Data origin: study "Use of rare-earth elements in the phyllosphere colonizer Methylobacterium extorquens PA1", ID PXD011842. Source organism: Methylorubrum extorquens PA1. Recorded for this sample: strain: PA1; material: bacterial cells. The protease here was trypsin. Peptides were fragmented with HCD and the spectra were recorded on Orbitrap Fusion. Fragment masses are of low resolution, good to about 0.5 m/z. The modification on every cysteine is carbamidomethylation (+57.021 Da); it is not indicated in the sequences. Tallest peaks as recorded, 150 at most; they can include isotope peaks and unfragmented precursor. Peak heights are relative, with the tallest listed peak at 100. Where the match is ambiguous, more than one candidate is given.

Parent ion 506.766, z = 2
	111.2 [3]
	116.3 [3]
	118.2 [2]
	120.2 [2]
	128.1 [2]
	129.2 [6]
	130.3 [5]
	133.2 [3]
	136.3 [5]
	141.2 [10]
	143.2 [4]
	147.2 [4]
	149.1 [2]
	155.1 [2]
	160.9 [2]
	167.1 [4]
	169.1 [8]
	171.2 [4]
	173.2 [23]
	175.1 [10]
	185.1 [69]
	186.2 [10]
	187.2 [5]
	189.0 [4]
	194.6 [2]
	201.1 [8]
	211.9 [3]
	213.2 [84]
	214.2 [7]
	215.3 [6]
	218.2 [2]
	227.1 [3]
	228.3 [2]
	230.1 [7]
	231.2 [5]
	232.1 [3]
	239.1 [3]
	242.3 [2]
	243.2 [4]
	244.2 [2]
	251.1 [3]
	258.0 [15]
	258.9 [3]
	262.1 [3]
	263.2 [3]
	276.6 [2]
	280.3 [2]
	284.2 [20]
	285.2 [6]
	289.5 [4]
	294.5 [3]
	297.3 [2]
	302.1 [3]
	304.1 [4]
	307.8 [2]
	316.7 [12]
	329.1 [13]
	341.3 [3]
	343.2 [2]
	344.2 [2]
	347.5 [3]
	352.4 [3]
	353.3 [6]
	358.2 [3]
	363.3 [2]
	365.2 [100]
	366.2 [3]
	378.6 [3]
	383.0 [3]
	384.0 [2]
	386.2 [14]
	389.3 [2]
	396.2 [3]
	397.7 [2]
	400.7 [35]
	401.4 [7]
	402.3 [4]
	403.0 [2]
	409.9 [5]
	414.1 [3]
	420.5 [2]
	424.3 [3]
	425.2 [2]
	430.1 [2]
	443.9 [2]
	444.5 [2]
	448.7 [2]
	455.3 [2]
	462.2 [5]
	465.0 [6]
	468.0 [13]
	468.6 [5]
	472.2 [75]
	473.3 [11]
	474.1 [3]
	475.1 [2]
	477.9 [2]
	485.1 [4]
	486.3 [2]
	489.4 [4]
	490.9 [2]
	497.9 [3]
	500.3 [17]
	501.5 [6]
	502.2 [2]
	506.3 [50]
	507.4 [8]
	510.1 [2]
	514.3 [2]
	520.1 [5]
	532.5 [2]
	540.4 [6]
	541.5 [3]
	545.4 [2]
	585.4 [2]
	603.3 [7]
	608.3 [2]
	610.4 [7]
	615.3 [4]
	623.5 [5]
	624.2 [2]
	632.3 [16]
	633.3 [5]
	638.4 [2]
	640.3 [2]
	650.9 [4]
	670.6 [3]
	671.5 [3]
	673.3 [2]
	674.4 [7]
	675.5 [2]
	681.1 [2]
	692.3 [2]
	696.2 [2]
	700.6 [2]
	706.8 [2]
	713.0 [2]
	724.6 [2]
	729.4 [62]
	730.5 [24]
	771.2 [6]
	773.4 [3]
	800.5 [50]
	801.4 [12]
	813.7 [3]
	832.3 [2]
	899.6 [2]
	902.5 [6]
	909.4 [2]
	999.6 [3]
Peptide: LVAPCPAER
ID confidence: 0.99
Modifications: only the fixed ones | Bond coverage: 6 of 8 | Taxon: Methylorubrum extorquens
Fragment assignments: [(175.1, "y1"), (185.1, "a2"), (213.2, "b2"), (284.2, "b3"), (316.7, "y5++"), (358.2, "y3-NH3"), (363.3, "b4-H2O"), (365.2, "y6++"), (400.7, "y7++"), (472.2, "y4"), (473.3, "y4 13C"), (615.3, "y5-NH3"), (632.3, "y5"), (633.3, "y5 13C"), (638.4, "b6"), (729.4, "y6"), (730.5, "y6 13C"), (800.5, "y7"), (801.4, "y7 13C")]